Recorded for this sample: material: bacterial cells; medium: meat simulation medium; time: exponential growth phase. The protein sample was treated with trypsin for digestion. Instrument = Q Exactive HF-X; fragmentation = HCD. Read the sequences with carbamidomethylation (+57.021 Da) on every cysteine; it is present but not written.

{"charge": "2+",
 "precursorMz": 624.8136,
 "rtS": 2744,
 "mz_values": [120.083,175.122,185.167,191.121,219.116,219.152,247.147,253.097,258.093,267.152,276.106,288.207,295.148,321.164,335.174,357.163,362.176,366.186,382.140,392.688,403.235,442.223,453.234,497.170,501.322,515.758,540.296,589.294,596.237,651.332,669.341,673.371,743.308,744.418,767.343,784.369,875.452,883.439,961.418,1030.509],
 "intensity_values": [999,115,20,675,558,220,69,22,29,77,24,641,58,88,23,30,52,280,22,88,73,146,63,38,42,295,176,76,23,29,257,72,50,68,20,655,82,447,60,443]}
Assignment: AFFVDEHDLR
Est. probability: 99%
Elemental formula: C57H81N15O17; Calculated monoisotopic mass: 1247.5935 Da; Mass error: +15.3 ppm; Explained intensity: 92%; Bonds covered: 9 of 9; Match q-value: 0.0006; Precursor neutral mass: 1247.613 Da; Residues the ladder does not order: none
Ions assigned: imm(F) 120.083, y(1) 175.122, a(2) 191.121, b(2) 219.116, int(FV-CO) 219.152, int(FV) 247.147, int(HD) 253.097, int(FF-CO) 267.152, y(2) 288.207, int(FF) 295.148, y(5)++ 335.174, int(FVD) 362.176, b(3) 366.186, int(DEH) 382.140, y(6)++ 392.688, y(3) 403.235, y(7)++ 442.223, int(DEHD) 497.170, y(8)++ 515.758, y(4) 540.296, y(9)++ 589.294, y(5)-H2O 651.332, y(5) 669.341, y(6)-NH3 767.343, y(6) 784.369, y(7) 883.439, b(8) 961.418, y(8) 1030.509